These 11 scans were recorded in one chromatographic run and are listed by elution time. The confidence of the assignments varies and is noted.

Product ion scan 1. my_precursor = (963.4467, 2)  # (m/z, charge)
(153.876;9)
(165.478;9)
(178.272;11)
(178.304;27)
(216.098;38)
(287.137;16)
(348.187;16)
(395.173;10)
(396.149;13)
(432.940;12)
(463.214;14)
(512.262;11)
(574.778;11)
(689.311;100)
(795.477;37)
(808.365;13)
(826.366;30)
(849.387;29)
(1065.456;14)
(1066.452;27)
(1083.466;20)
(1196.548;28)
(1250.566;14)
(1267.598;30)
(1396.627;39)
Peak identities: -
Proposed peptides: no reliable match
Precursor neutral mass: 1924.879 Da

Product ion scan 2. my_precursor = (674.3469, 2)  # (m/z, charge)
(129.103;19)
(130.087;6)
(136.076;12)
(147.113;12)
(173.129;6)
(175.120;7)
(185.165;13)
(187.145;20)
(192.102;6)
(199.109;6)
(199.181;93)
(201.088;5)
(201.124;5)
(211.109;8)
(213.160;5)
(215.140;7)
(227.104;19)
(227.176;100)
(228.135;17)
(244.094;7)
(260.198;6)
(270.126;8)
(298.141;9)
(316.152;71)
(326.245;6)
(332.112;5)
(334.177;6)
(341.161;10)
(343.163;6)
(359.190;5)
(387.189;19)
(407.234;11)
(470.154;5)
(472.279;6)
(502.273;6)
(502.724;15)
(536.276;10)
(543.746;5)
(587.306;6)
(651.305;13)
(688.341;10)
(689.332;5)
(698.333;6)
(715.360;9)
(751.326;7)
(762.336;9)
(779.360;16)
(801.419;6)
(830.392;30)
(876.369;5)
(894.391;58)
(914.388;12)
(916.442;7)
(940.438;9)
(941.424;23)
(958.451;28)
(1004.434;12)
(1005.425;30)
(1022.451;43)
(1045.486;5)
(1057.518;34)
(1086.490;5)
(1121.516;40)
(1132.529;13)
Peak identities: y1-H2O = 129.103, y1-NH3 = 130.087, y1 = 147.113, int. LV-CO = 185.165, a2 = 199.181, int. LV = 213.160, b2 = 227.176, int. VQ = 228.135, int. QN(+0.98) = 244.094, y2 = 260.198, b3 = 326.245, int. VQN(+0.98) = 343.163, y3 = 407.234, y4-CH4SO = 472.279, y8-H2O++ = 502.724, y4 = 536.276, y5-CH4SO = 587.306, y5 = 651.305, y6-CH4SO = 715.360, y6-NH3 = 762.336, y6 = 779.360, y7-CH4SO = 830.392, y7 = 894.391, y8-CH4SO = 958.451, y8-H2O = 1004.434, y8-NH3 = 1005.425, y8 = 1022.451, y9-CH4SO = 1057.518, y9 = 1121.516
Proposed peptides:
1. LLVQN(+0.98)QDEM(+15.99)LK: almost certain
Calculated mass: 1346.6752 Da | Matched intensity: 65% | Cleavages seen: 9 of 10 | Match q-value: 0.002 | Precursor neutral mass: 1346.679 Da

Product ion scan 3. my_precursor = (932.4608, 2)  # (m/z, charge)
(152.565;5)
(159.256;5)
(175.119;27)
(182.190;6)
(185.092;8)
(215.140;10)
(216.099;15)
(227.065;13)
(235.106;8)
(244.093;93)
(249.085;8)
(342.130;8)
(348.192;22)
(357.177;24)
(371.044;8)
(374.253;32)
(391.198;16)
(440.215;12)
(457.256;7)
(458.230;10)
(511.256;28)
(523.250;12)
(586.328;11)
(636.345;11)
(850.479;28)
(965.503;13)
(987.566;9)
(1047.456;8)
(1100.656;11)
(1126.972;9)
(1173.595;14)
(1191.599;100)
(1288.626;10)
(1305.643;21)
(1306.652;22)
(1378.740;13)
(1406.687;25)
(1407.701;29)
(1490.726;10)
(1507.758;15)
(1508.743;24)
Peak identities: y1 = 175.119, int. LT = 215.140, a2 = 216.099, b2-NH3 = 227.065, b2 = 244.093, int. PEN(+0.98) = 342.130, b3 = 357.177, y3 = 374.253, b4-H2O = 440.215, b4 = 458.230, y5 = 636.345, y7 = 850.479, y8 = 965.503, y10-H2O = 1173.595, y10 = 1191.599, y11-NH3 = 1288.626, y11 = 1305.643, y11 isotope = 1306.652, y12 = 1406.687, y12 isotope = 1407.701, y13-NH3 = 1490.726, y13 = 1507.758
Proposed peptides:
1. N(+0.98)QLTTNPEN(+0.98)TIFDAKR: highly likely
2. NQ(+0.98)LTTNPEN(+0.98)TIFDAKR: less likely
Calculated mass: 1862.9010 Da | Matched intensity: 71% | Cleavages seen: 10 of 15 | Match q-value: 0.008 | Precursor neutral mass: 1862.907 Da

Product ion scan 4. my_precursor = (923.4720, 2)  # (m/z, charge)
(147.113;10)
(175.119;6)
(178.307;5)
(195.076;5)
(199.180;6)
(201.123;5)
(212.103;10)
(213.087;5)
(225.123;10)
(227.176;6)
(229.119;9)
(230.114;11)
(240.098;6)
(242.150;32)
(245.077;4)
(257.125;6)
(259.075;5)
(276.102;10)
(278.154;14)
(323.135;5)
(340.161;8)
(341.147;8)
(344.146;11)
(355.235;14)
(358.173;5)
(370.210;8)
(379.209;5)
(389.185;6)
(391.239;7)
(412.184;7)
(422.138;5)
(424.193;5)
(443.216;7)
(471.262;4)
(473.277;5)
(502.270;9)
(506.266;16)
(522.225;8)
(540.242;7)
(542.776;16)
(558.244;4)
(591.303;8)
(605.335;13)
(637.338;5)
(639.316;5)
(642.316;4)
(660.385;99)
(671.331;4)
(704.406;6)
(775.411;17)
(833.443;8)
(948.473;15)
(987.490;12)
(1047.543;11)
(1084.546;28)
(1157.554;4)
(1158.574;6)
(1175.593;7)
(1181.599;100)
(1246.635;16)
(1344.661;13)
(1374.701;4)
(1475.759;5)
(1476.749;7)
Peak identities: y1 = 147.113, b2-NH3 = 225.123, b2 = 242.150, y2 = 278.154, int. QQT-H2O = 340.161, int. VDE = 344.146, int. QQT = 358.173, b3 = 370.210, y3 = 391.239, int. VDEV = 443.216, b4 = 471.262, y4 = 506.266, y5 = 605.335, y6 = 704.406, y7 = 833.443, y8 = 948.473, y9 = 1047.543, y10-NH3 = 1158.574, y10 = 1175.593, y11 = 1246.635, y12 = 1374.701, y13 = 1475.759
Proposed peptides:
1. LQQTQAQVDEVVDIMK with an M+1 precursor: more likely than not
2. LQQTQ(+0.98)AQVDEVVDIMK: less likely
Precursor neutral mass: 1844.929 Da (M+1 peak)

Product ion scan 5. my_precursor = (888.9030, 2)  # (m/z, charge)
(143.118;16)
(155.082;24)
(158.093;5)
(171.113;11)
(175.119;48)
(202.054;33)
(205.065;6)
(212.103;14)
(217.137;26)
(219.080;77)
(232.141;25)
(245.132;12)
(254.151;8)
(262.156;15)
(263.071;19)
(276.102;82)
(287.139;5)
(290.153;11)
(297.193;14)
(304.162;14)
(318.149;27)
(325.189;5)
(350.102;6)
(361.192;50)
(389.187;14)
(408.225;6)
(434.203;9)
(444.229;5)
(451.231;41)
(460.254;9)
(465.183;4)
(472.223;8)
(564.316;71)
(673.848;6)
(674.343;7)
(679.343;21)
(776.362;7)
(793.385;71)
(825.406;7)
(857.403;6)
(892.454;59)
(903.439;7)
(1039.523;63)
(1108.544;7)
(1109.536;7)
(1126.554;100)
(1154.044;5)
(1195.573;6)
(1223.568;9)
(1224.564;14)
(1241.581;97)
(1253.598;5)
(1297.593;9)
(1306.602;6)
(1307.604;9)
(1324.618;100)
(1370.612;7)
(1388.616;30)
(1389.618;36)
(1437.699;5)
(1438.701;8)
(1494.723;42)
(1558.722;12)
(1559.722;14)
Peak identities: y1-NH3 = 158.093, y1 = 175.119, int. MS = 219.080, int. M(+15.99)N(+0.98) = 263.071, b3 = 276.102, y2-NH3 = 287.139, y2 = 304.162, int. M(+15.99)N(+0.98)S = 350.102, a4 = 361.192, b4 = 389.187, y3-NH3 = 434.203, y3 = 451.231, b5-CH4SO = 472.223, y4 = 564.316, y5 = 679.343, y6-NH3 = 776.362, y6 = 793.385, y7 = 892.454, y8 = 1039.523, y9-H2O = 1108.544, y9-NH3 = 1109.536, y9 = 1126.554, y10-H2O = 1223.568, y10-NH3 = 1224.564, y10 = 1241.581, y11-CH4SO = 1324.618, y11-H2O = 1370.612, y11 = 1388.616, y11 isotope = 1389.618, y12-CH4SO = 1437.699, y12-CH4SO isotope = 1438.701
Proposed peptides:
1. GMSIM(+15.99)N(+0.98)SFVNDLFER: almost certain
Calculated mass: 1775.7859 Da | Matched intensity: 73% | Cleavages seen: 12 of 14 | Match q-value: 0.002 | Precursor neutral mass: 1775.791 Da

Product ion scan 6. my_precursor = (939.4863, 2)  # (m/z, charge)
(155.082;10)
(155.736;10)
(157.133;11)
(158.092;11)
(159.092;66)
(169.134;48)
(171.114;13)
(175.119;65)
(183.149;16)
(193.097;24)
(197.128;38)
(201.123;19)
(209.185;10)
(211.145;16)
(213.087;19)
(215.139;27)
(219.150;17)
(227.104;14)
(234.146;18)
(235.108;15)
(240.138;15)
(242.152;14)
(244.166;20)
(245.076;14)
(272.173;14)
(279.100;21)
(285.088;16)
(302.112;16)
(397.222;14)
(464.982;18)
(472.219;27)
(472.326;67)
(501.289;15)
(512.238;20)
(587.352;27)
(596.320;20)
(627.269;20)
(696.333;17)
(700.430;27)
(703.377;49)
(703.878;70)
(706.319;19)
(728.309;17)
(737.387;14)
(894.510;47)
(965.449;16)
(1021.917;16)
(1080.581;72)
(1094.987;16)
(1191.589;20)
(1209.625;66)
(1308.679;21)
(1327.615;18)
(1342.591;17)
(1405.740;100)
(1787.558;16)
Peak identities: y1-NH3 = 158.092, imm(W) = 159.092, int. PV-CO = 169.134, b2 = 171.114, y1 = 175.119, int. PV = 197.128, int. DP = 213.087, int. WD = 302.112, b4 = 472.219, y4 = 472.326, int. PVEGE = 512.238, y5 = 587.352, y6 = 700.430, y13++ = 703.377, y13++ isotope = 703.878, y8 = 894.510, y10 = 1080.581, y11 = 1209.625, y13 = 1405.740
Proposed peptides:
1. LGWDPVEGEGHLDALLR with an M+1 precursor: almost certain
Calculated mass: 1875.9479 Da | Matched intensity: 58% | Cleavages seen: 9 of 16 | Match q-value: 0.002 | Precursor neutral mass: 1876.958 Da (M+1 peak)

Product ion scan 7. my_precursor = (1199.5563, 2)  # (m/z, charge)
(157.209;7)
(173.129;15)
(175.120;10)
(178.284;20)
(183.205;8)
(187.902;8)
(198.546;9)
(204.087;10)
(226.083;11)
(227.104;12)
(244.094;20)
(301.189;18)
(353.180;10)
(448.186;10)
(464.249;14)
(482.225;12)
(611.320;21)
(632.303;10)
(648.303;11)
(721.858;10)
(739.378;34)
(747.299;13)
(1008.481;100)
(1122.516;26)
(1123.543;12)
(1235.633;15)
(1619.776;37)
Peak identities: a2 = 173.129, int. NE-H2O = 226.083, int. NE = 244.094, y3 = 301.189, int. NEFG = 448.186, y4 = 464.249, y5 = 611.320, b6 = 648.303, y7 = 739.378, y10 = 1008.481, y11 = 1122.516, y15 = 1619.776
Proposed peptides:
1. SLNEFGMPWTLNPGDGAFYGPK: highly likely
Calculated mass: 2397.1100 Da | Matched intensity: 65% | Cleavages seen: 8 of 21 | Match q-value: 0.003 | Precursor neutral mass: 2397.098 Da

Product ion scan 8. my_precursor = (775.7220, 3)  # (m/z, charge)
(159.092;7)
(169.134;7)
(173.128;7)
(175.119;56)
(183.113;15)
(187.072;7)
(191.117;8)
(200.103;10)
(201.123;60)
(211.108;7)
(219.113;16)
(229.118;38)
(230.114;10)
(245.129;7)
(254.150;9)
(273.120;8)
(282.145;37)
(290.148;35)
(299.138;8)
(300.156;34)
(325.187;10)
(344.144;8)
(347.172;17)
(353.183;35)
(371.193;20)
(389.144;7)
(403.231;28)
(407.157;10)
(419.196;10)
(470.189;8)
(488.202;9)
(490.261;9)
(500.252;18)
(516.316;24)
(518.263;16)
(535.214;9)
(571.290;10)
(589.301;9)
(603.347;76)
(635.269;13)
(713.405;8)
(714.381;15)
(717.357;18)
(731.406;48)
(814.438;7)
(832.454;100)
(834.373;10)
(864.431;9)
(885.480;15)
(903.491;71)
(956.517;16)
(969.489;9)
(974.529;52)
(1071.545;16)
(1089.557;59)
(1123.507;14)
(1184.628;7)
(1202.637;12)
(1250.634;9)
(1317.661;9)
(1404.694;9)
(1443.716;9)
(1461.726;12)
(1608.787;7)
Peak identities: y1 = 175.119, int. DA = 187.072, int. AF-CO = 191.117, int. AQ = 200.103, a2 = 201.123, b2-H2O = 211.108, int. AF = 219.113, b2 = 229.118, int. TQ = 230.114, y2-NH3 = 273.120, b3-H2O = 282.145, y2 = 290.148, b3 = 300.156, int. DLD = 344.144, int. FAQ = 347.172, b4-H2O = 353.183, b4 = 371.193, y3 = 403.231, int. FGSD = 407.157, b5-H2O = 500.252, y4 = 516.316, b5 = 518.263, b6-H2O = 571.290, b6 = 589.301, y5 = 603.347, y6-NH3 = 714.381, b7 = 717.357, y6 = 731.406, y7-H2O = 814.438, y7 = 832.454, b8 = 864.431, y8-H2O = 885.480, y8 = 903.491, y9-H2O = 956.517, y9 = 974.529, y10-H2O = 1071.545, y10 = 1089.557, b11 = 1123.507, y11-H2O = 1184.628, y11 = 1202.637, y12 = 1317.661, y13 = 1404.694, y14-H2O = 1443.716, y14 = 1461.726, y15 = 1608.787
Proposed peptides:
1. EVAAFAQFGSDLDAATQSLLN(+0.98)R: almost certain
Calculated mass: 2324.1285 Da | Matched intensity: 87% | Cleavages seen: 20 of 21 | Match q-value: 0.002 | Precursor neutral mass: 2324.144 Da

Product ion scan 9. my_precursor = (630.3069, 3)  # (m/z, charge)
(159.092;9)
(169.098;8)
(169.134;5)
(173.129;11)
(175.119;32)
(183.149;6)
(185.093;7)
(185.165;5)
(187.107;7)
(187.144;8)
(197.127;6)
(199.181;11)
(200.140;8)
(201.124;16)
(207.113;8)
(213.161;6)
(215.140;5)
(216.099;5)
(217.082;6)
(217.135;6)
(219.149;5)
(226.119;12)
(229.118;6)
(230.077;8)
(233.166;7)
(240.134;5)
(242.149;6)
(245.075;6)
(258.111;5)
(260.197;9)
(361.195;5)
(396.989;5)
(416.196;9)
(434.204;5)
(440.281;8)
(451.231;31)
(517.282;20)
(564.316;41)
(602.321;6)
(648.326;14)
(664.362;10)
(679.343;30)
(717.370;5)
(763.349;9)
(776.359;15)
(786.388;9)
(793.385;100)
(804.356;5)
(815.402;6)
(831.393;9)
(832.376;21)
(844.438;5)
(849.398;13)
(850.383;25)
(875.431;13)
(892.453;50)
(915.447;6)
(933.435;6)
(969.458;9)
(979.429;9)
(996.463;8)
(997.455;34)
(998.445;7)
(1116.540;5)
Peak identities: b2-NH3 = 169.098, int. SI-CO = 173.129, y1 = 175.119, int. SI = 201.124, y3++ = 226.119, int. DL = 229.118, int. ND = 230.077, y3-NH3 = 434.204, y3 = 451.231, b5 = 517.282, y4 = 564.316, b6 = 648.326, y5 = 679.343, b7 = 763.349, y6-NH3 = 776.359, y6 = 793.385, b8-H2O = 832.376, b8 = 850.383, y7-NH3 = 875.431, y7 = 892.453, a9 = 969.458, b9 = 997.455
Proposed peptides:
1. KGMSIMN(+0.98)SFVNDLFER: highly likely
2. KGMSIMNSFVNDLFER with an M+1 precursor: less likely
Calculated mass: 1887.8859 Da | Matched intensity: 64% | Cleavages seen: 10 of 15 | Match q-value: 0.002 | Precursor neutral mass: 1887.899 Da

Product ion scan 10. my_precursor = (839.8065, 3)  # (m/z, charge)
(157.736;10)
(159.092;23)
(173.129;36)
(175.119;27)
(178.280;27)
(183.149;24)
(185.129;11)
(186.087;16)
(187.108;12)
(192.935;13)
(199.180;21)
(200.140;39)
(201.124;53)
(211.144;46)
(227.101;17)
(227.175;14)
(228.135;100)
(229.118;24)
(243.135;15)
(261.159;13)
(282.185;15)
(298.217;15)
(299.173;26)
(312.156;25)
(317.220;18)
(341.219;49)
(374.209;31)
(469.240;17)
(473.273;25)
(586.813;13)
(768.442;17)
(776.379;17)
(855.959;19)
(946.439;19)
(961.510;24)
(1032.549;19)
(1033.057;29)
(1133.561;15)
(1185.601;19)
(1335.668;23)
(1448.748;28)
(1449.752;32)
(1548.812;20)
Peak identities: a2 = 200.140, b2 = 228.135, y3 = 317.220, b3 = 341.219, int. PLY = 374.209, int. PLYV = 473.273, y15++ = 855.959, y9 = 1032.549, y10 = 1133.561, y12 = 1335.668, y13 = 1448.748, y13 isotope = 1449.752
Proposed peptides:
1. INLIAAPLYVITTTTLDRDDGLK with an M+1 precursor: highly likely
Calculated mass: 2515.3898 Da | Matched intensity: 38% | Cleavages seen: 8 of 22 | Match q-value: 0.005 | Precursor neutral mass: 2516.398 Da (M+1 peak)

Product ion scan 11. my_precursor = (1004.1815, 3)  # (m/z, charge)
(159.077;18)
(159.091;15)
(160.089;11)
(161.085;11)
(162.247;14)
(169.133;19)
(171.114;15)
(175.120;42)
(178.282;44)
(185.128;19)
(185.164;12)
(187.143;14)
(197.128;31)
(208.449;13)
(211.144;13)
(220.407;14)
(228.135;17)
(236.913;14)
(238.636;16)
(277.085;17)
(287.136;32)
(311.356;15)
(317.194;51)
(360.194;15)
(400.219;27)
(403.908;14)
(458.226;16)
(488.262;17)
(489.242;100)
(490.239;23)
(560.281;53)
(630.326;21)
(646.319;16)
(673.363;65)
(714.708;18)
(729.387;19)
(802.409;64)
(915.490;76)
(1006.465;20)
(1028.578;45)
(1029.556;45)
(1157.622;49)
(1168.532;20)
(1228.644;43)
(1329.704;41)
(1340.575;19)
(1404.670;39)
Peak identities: int. AS = 159.077, int. PV-CO = 169.133, int. AV = 171.114, y1 = 175.120, b2 = 185.128, int. PV = 197.128, int. M(+15.99)E = 277.085, int. ASGA = 287.136, y3 = 317.194, int. PVY = 360.194, b5 = 400.219, y5 = 489.242, y6 = 560.281, int. PVYQAA = 630.326, y7 = 673.363, y8 = 802.409, y9 = 915.490, y10 = 1028.578, y11 = 1157.622, y12 = 1228.644, y13 = 1329.704, b14 = 1404.670
Proposed peptides:
1. IASGAPVYQAAVM(+15.99)EYLTAEILELAGN(+0.98)AAR with an M+1 precursor: highly likely
Calculated mass: 3008.5165 Da | Matched intensity: 66% | Cleavages seen: 14 of 28 | Precursor neutral mass: 3009.523 Da (M+1 peak)

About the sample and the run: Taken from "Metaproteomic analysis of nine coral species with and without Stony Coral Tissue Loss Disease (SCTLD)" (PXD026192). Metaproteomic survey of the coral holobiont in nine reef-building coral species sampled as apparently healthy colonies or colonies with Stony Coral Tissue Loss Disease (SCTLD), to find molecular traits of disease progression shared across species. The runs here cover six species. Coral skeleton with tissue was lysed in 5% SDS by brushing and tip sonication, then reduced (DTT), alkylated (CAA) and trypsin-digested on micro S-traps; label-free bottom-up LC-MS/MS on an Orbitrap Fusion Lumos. Conditions of this sample: organism: Pseudodiploria clivosa; material: coral nubbin (tissue with skeleton). Proteins were cut into peptides with trypsin. Instrument of acquisition: Orbitrap Fusion Lumos.